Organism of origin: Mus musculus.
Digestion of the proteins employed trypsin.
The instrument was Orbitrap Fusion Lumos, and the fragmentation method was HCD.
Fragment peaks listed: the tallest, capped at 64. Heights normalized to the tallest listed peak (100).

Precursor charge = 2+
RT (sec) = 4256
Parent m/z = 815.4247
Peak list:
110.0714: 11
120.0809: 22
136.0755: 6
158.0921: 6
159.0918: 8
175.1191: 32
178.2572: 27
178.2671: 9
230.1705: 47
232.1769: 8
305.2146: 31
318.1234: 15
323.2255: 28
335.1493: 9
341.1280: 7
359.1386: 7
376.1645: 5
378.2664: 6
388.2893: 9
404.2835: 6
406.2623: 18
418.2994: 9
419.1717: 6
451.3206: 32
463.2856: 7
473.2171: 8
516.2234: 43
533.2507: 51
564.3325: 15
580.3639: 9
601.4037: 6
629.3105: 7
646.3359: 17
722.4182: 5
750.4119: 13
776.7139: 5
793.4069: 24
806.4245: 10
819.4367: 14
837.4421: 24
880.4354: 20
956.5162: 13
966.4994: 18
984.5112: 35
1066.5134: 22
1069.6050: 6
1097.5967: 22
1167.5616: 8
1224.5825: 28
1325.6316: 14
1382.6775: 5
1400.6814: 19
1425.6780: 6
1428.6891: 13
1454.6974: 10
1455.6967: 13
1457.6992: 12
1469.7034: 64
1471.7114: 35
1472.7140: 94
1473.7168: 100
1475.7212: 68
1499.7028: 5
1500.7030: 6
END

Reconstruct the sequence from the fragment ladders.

From precursor m/z 815.4247 and charge 2+, the neutral mass comes to 1628.835 Da.

In the y series, reading runs from the C-terminus and begins at water plus a proton (19.018):
y1 175.1191: +156.1013 = R
y2 335.1493: +160.0302 = C(+57.02)
y4 533.2507: +198.1014 = maybe P + T; order not shown
y5 646.3359: +113.0852 = L/I
y6 793.4069: +147.0710 = F
y7 880.4354: +87.0285 = S
y8 1066.5134: +186.0780 = W
y9 1167.5616: +101.0482 = T
y10 1224.5825: +57.0209 = G
Between the last y ion and the whole peptide (MH+): 405.26 = T with the terminal +304.21

The b series is read from the N-terminus and starts from a proton (1.007):
b1 406.2623: +405.2550 = T with the terminal +304.21
b2 463.2856: +57.0233 = G
b3 564.3325: +101.0469 = T
b4 750.4119: +186.0794 = W
b5 837.4421: +87.0302 = S
b6 984.5112: +147.0691 = F
b7 1097.5967: +113.0855 = L/I

So far the sequence reads [+304.2071]-TGTWSFL(198.1014 Da)C[+57.0215]R, with masses in place of the unread parts. L is written for L/I.

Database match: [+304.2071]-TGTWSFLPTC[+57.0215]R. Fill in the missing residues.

198.1014 Da is PT, whose residues add up to 198.100.
Its calculated mass is 1628.831 Da, and the precursor gives 1628.835.

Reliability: 99%
Peaks accounted for:
120.0809  Imm-F
158.0921  y1-NH3
159.0918  Imm-W
175.1191  y1
305.2146  intact tag
318.1234  y2-NH3
335.1493  y2
341.1280  int(PTC[+57.0215]-H2O)
359.1386  int(PTC[+57.0215])
378.2664  a1
406.2623  b1
419.1717  y3-NH3
463.2856  b2
516.2234  y4-NH3
533.2507  y4
564.3325  b3
629.3105  y5-NH3
646.3359  y5
722.4182  a4
750.4119  b4
793.4069  y6
806.4245  parent-H2O(2+)
819.4367  b5-H2O
837.4421  b5
880.4354  y7
956.5162  a6
966.4994  b6-H2O
984.5112  b6
1066.5134  y8
1069.6050  a7
1097.5967  b7
1167.5616  y9
1224.5825  y10